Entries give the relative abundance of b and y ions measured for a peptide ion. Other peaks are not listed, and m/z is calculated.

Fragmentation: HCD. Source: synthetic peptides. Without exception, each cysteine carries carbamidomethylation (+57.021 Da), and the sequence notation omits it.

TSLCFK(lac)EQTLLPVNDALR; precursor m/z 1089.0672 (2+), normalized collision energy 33
(175.119 19) "y(1)"
(189.087 3) "b(2)"
(288.203 5) "y(2)"
(302.171 2) "b(3)"
(359.240 24) "y(3)"
(474.267 2) "y(4)"
(588.310 6) "y(5)"
(784.431 100) "y(7)"
(897.515 34) "y(8)"
(1010.599 17) "y(9)"
(1111.647 21) "y(10)"
(1239.706 18) "y(11)"
(1368.748 29) "y(12)"
(1568.864 11) "y(13)"
(1715.933 7) "y(14)"

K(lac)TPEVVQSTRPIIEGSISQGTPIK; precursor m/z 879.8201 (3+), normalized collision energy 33
(147.113 11) "y(1)"
(260.197 2) "y(2)"
(302.171 25) "b(2)"
(357.250 32) "y(3)"
(458.297 3) "y(4)"
(515.319 5) "y(5)"
(643.377 2) "y(6)"
(730.409 6) "y(7)"
(798.459 3) "y(15)(2+)"
(848.983 3) "y(16)(2+)"
(892.499 13) "y(17)(2+)"
(930.525 2) "y(9)"
(956.529 25) "y(18)(2+)"
(987.547 10) "y(10)"
(1006.063 35) "y(19)(2+)"
(1055.597 25) "y(20)(2+)"
(1116.589 6) "y(11)"
(1120.118 11) "y(21)(2+)"
(1168.645 100) "y(22)(2+)"
(1219.168 6) "y(23)(2+)"
(1229.674 4) "y(12)"
(1439.810 6) "y(14)"

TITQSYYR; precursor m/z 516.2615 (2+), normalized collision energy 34
(175.119 12) "y(1)"
(215.139 20) "b(2)"
(316.187 2) "b(3)"
(338.182 4) "y(2)"
(409.196 1) "y(6)(2+)"
(501.246 5) "y(3)"
(588.278 29) "y(4)"
(716.336 17) "y(5)"
(817.384 100) "y(6)"
(930.468 2) "y(7)"

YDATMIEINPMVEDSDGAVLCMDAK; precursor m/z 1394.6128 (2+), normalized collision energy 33
(147.113 13) "y(1)"
(218.150 17) "y(2)"
(279.098 33) "b(2)"
(333.177 28) "y(3)"
(350.135 26) "b(3)"
(451.182 32) "b(4)"
(464.217 26) "y(4)"
(582.223 28) "b(5)"
(624.248 66) "y(5)"
(737.332 69) "y(6)"
(836.400 45) "y(7)"
(964.459 100) "y(9)"
(1079.486 18) "y(10)"
(1166.518 55) "y(11)"
(1410.588 34) "y(13)"
(1509.656 18) "y(14)"
(1737.749 67) "y(16)"
(1851.792 26) "y(17)"

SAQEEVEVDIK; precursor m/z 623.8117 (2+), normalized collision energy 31
(147.113 91) "y(1)"
(159.076 100) "b(2)"
(260.197 97) "y(2)"
(287.135 48) "b(3)"
(375.224 39) "y(3)"
(416.178 37) "b(4)"
(474.292 33) "y(4)"
(544.777 28) "y(9)(2+)"
(545.220 11) "b(5)"
(644.289 9) "b(6)"
(702.403 50) "y(6)"
(831.446 47) "y(7)"
(960.488 57) "y(8)"
(1088.547 3) "y(9)"
(1100.511 3) "b(10)"

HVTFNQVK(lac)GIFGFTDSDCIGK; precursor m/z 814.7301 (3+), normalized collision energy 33
(147.113 13) "y(1)"
(204.134 36) "y(2)"
(237.135 23) "b(2)"
(243.129 1) "b(4)(2+)"
(300.150 9) "b(5)(2+)"
(317.218 12) "y(3)"
(338.182 16) "b(3)"
(364.180 15) "b(6)(2+)"
(413.714 5) "b(7)(2+)"
(485.251 16) "b(4)"
(513.772 11) "b(8)(2+)"
(542.283 21) "b(9)(2+)"
(598.825 4) "b(10)(2+)"
(599.294 22) "b(5)"
(708.827 11) "y(13)(2+)"
(727.352 81) "b(6)"
(826.421 88) "b(7)"
(1026.537 27) "b(8)"
(1083.558 100) "b(9)"
(1099.472 33) "y(10)"
(1196.642 40) "b(10)"
(1343.711 5) "b(11)"
(1400.732 6) "b(12)"
(1416.646 5) "y(13)"
(1547.801 2) "b(13)"

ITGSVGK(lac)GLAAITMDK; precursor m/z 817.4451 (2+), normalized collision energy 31
(147.113 20) "y(1)"
(215.139 30) "b(2)"
(262.140 15) "y(2)"
(359.193 100) "b(4)"
(393.180 22) "y(3)"
(458.261 27) "b(5)"
(494.228 24) "y(4)"
(515.282 7) "b(6)"
(588.818 3) "y(11)(2+)"
(607.312 10) "y(5)"
(621.359 1) "b(13)(2+)"
(678.349 26) "y(6)"
(681.869 8) "y(13)(2+)"
(744.392 1) "b(15)(2+)"
(749.386 36) "y(7)"
(919.492 61) "y(9)"
(1119.608 5) "y(10)"
(1176.629 57) "y(11)"
(1275.698 6) "y(12)"
(1419.751 16) "y(14)"
(1520.799 2) "y(15)"

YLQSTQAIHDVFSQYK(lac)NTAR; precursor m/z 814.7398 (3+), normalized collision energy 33
(175.119 42) "y(1)"
(246.156 14) "y(2)"
(277.155 51) "b(2)"
(347.204 11) "y(3)"
(405.213 13) "b(3)"
(461.247 35) "y(4)"
(661.363 46) "y(5)"
(769.373 37) "y(12)(2+)"
(824.426 74) "y(6)"
(825.915 10) "y(13)(2+)"
(861.434 8) "y(14)(2+)"
(925.463 7) "y(15)(2+)"
(952.485 45) "y(7)"
(975.987 19) "y(16)(2+)"
(1019.503 55) "y(17)(2+)"
(1039.517 85) "y(8)"
(1083.532 33) "y(18)(2+)"
(1140.074 13) "y(19)(2+)"
(1186.585 100) "y(9)"
(1285.654 45) "y(10)"
(1400.680 77) "y(11)"
(1537.739 83) "y(12)"
(1650.823 11) "y(13)"
(1721.861 9) "y(14)"

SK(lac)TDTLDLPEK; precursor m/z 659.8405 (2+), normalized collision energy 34
(147.113 31) "y(1)"
(276.155 8) "y(2)"
(288.155 47) "b(2)"
(373.208 100) "y(3)"
(389.203 17) "b(3)"
(408.229 1) "y(7)(2+)"
(486.292 29) "y(4)"
(504.230 3) "b(4)"
(516.266 2) "y(9)(2+)"
(601.319 10) "y(5)"
(714.403 6) "y(6)"
(815.451 13) "y(7)"
(930.478 14) "y(8)"
(1031.526 56) "y(9)"

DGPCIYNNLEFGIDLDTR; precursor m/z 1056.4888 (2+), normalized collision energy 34
(173.056 9) "b(2)"
(175.119 90) "y(1)"
(270.108 13) "b(3)"
(276.167 100) "y(2)"
(430.139 14) "b(4)"
(504.278 17) "y(4)"
(543.223 15) "b(5)"
(619.305 22) "y(5)"
(789.410 31) "y(7)"
(936.479 32) "y(8)"
(1065.521 28) "y(9)"
(1178.605 29) "y(10)"
(1406.691 31) "y(12)"
(1569.754 21) "y(13)"

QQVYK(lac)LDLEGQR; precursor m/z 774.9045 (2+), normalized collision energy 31
(175.119 100) "y(1)"
(257.124 53) "b(2)"
(303.178 6) "y(2)"
(356.193 22) "b(3)"
(360.199 26) "y(3)"
(489.242 13) "y(4)"
(519.256 11) "b(4)"
(597.312 3) "y(9)(2+)"
(602.326 28) "y(5)"
(717.353 54) "y(6)"
(830.437 40) "y(7)"
(832.456 5) "b(6)"
(1030.553 79) "y(8)"
(1060.567 10) "b(8)"
(1193.616 31) "y(9)"
(1292.684 26) "y(10)"
(1420.743 4) "y(11)"

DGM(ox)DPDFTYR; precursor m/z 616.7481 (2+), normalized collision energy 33
(173.056 6) "b(2)"
(175.119 24) "y(1)"
(320.091 17) "b(3)"
(338.182 6) "y(2)"
(351.166 2) "y(5)(2+)"
(399.693 7) "y(6)(2+)"
(435.118 5) "b(4)"
(439.230 8) "y(3)"
(586.298 27) "y(4)"
(701.325 12) "y(5)"
(798.378 100) "y(6)"
(913.405 22) "y(7)"

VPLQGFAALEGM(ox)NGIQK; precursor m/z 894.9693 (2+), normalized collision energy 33
(147.113 53) "y(1)"
(197.128 100) "b(2)"
(275.171 29) "y(2)"
(310.213 32) "b(3)"
(438.271 42) "b(4)"
(445.277 28) "y(4)"
(495.293 27) "b(5)"
(559.320 26) "y(5)"
(642.361 13) "b(6)"
(713.398 14) "b(7)"
(763.377 58) "y(7)"
(784.435 24) "b(8)"
(845.435 26) "y(16)(2+)"
(892.419 46) "y(8)"
(897.519 11) "b(9)"
(1005.503 47) "y(9)"
(1026.562 14) "b(10)"
(1076.541 64) "y(10)"
(1083.583 68) "b(11)"
(1147.578 71) "y(11)"
(1230.619 25) "b(12)"
(1294.646 21) "y(12)"
(1351.667 68) "y(13)"
(1479.726 19) "y(14)"
(1592.810 18) "y(15)"

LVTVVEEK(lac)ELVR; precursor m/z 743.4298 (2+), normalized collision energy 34
(175.119 77) "y(1)"
(213.160 37) "b(2)"
(314.207 27) "b(3)"
(387.271 8) "y(3)"
(413.276 5) "b(4)"
(516.314 8) "y(4)"
(716.430 12) "y(5)"
(845.473 20) "y(6)"
(974.515 59) "y(7)"
(1073.584 100) "y(8)"
(1172.652 20) "y(9)"
(1273.700 54) "y(10)"